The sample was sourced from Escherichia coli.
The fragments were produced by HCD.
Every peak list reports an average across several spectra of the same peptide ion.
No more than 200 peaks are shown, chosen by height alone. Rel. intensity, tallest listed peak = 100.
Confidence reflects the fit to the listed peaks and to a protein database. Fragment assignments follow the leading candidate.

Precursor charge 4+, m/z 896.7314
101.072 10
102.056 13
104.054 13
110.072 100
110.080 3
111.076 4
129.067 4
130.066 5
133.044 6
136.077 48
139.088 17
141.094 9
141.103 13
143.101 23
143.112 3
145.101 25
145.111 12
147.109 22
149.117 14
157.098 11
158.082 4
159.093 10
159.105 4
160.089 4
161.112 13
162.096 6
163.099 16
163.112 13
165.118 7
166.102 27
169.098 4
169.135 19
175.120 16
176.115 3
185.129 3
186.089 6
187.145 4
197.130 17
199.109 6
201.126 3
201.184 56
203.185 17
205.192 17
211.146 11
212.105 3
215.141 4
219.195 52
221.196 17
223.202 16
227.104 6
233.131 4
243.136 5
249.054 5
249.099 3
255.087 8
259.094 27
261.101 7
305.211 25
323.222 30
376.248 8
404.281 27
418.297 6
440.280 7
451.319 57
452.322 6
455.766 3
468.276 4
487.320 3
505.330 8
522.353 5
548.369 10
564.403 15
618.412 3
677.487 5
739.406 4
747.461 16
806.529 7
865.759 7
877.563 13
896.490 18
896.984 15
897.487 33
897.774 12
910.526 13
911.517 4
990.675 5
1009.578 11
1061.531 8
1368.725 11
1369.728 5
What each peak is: 101.072 -> imm. Q, 102.056 -> imm. E, 104.054 -> imm. M, 110.072 -> imm. H, 111.076 -> imm. H isotope, 136.077 -> imm. Y, 305.211 -> intact tag, 404.281 -> b1, 451.319 -> y1, 452.322 -> y1 isotope, 487.320 -> b2-18, 505.330 -> b2, 564.403 -> y2, 618.412 -> b3, 677.487 -> y3, 739.406 -> y17^3+, 747.461 -> b4, 806.529 -> y4, 877.563 -> y5, 910.526 -> b5, 911.517 -> b5 isotope, 990.675 -> y6, 1009.578 -> b6, 1368.725 -> b9, 1369.728 -> b9 isotope
Top hit: (+304.21)-VTIEYVMLDHVNDGTEHAHQLAELLK(+304.21) (99%)
Matched intensity: 35%; Bond coverage: 13 of 25; Taxon: Escherichia coli; Order taken from the database: M7-D9, H10-Q20